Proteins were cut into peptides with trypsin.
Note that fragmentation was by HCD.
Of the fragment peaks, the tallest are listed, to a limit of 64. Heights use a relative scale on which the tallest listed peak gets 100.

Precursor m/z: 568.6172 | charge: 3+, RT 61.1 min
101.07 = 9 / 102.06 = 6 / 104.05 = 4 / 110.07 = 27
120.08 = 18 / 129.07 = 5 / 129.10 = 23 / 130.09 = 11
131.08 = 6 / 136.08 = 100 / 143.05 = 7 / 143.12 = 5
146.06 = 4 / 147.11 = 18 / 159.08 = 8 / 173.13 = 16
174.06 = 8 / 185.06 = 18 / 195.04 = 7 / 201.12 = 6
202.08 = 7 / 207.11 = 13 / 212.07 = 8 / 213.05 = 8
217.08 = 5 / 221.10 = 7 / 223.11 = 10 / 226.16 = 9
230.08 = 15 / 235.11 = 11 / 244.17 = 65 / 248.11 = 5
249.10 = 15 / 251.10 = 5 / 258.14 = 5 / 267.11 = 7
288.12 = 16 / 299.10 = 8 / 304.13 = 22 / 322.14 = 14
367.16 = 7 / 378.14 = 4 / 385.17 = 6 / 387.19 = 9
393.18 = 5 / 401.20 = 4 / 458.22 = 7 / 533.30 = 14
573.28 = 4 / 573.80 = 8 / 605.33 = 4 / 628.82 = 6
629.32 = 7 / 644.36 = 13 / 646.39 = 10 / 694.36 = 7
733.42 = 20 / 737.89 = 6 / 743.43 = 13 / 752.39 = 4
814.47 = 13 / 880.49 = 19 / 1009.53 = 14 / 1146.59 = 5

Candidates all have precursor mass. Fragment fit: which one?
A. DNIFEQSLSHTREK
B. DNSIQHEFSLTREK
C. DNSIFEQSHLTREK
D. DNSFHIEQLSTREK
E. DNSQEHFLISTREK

B fits best. Matched fragment ions of the b and y series: 4 for A, 11 for B, 6 for C, 6 for D and 6 for E.

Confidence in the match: 0.99
Ion assignments: 147.11 -> y1+ +K, 533.30 -> y4+ +TRE, 646.39 -> y5+ +L, 733.42 -> y6+ +S, 880.49 -> y7+ +F, 1009.53 -> y8+ +E, 1146.59 -> y9+ +H, 573.80 -> y9++, 694.36 -> y11++ +IQ, 737.89 -> y12++ +S, 230.08 -> b2+ +DN, 129.10 -> y1-H2O+, 130.09 -> y1-NH3+, 258.14 -> y2-H2O+, 628.82 -> y10-H2O++, 629.32 -> y10-NH3++, 212.07 -> b2-H2O+, 213.05 -> b2-NH3+, 299.10 -> b3-H2O+, 202.08 -> a2+, 101.07 -> immonium Q, 102.06 -> immonium E, 110.07 -> immonium H, 120.08 -> immonium F